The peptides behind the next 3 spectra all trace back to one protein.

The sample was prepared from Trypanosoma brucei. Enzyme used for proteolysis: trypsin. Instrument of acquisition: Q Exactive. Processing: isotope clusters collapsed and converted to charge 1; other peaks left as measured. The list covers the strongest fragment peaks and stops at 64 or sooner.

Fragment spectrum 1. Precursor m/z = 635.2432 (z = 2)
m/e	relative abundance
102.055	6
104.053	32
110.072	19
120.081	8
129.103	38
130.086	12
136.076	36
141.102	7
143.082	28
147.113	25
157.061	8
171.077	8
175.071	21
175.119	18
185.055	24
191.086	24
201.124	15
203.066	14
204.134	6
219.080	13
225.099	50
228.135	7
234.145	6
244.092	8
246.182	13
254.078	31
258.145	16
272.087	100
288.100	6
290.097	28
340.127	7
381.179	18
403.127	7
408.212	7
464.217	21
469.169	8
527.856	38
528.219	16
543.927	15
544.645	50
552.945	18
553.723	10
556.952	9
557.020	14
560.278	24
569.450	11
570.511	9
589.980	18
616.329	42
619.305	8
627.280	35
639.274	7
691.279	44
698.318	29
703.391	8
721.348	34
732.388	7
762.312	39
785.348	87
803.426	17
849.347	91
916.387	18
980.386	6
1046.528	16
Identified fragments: immonium M at 104.053, y1-H2O at 129.103, y1-NH3 at 130.086, immonium Y at 136.076, y1 at 147.113, a2 at 175.071, b2-H2O at 185.055, b2 at 203.066, y2 at 234.145, b3-H2O at 272.087, b3 at 290.097, y3 at 381.179, b4-H2O at 403.127, y4-CH4SO at 464.217, y4 at 528.219, y5-CH4SO at 627.280, y5 at 691.279, y6-CH4SO at 698.318, y6 at 762.312, y7-CH4SO at 785.348, y7 at 849.347, y8-CH4SO at 916.387, y8 at 980.386
Call: DSSMSAYM[Oxidation]M[Oxidation]SK - 99%

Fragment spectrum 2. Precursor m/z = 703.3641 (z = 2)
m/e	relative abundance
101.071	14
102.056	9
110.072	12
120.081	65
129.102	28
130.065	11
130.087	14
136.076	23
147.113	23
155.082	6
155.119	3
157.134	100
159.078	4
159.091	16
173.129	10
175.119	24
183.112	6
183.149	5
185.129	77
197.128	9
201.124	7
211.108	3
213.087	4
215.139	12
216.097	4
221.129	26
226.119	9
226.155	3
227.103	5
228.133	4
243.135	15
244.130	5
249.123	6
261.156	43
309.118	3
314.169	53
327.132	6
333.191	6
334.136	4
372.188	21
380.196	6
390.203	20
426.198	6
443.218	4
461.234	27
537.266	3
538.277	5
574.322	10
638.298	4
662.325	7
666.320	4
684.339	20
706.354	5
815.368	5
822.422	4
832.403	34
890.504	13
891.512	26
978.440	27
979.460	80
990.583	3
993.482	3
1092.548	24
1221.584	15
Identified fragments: immonium E at 102.056, immonium F at 120.081, y1-H2O at 129.102, y1-NH3 at 130.087, y1 at 147.113, a2 at 157.134, b2 at 185.129, int. LE-CO at 215.139, int. LE at 243.135, y2-NH3 at 244.130, y2 at 261.156, b3 at 314.169, y3-H2O at 372.188, y3 at 390.203, y4-H2O at 443.218, y4 at 461.234, y9-NH3²⁺ at 538.277, b5 at 574.322, y7-NH3 at 815.368, b7 at 832.403, y8 at 979.460, y9 at 1092.548, y10 at 1221.584
Call: ALELFEELAENK - 99%

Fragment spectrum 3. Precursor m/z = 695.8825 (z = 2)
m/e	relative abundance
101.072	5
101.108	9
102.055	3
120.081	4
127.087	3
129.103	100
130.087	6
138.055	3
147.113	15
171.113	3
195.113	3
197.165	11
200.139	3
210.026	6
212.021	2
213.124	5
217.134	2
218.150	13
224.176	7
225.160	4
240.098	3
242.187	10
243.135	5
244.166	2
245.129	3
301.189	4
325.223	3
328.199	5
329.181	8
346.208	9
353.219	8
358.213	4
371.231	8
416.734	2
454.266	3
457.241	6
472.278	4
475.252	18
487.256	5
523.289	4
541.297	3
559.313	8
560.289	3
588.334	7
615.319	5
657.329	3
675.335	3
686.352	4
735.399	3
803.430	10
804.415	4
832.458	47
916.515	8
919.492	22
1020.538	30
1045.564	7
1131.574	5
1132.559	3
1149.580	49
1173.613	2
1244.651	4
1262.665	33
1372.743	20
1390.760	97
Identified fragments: immonium Q at 101.072, a1 at 101.108, immonium E at 102.055, immonium F at 120.081, y1-H2O at 129.103, y1-NH3 at 130.087, y1 at 147.113, y2-H2O at 200.139, int. PF-CO at 217.134, y2 at 218.150, b2-H2O at 224.176, b2-NH3 at 225.160, b2 at 242.187, int. LE at 243.135, int. PF at 245.129, y3-H2O at 328.199, y3-NH3 at 329.181, y3 at 346.208, b3-H2O at 353.219, int. PFI at 358.213, b3 at 371.231, y7²⁺ at 416.734, b4-H2O at 454.266, y4-H2O at 457.241, b4 at 472.278, y4 at 475.252, int. PFIE at 487.256, b9²⁺ at 523.289, b5-H2O at 541.297, b5 at 559.313, y5 at 588.334, int. PFIEQ at 615.319, int. PFIEQA at 686.352, y6 at 735.399, b7 at 803.430, y7 at 832.458, b8 at 916.515, y8 at 919.492, y9 at 1020.538, b9 at 1045.564, y10-H2O at 1131.574, y10-NH3 at 1132.559, y10 at 1149.580, b10 at 1173.613, b11 at 1244.651, y11 at 1262.665, precursor at 1390.760
Call: KLETSPFIEQAK - 99%

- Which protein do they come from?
  Heat shock protein 83 (Tb10.26.1080, Q389P1).

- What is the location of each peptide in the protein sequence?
  ALELFEELAENK (395-406), KLETSPFIEQAK (476-487), DSSMSAYMMSK (596-606).

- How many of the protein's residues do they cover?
  5% coverage, from 35 of 704 residues.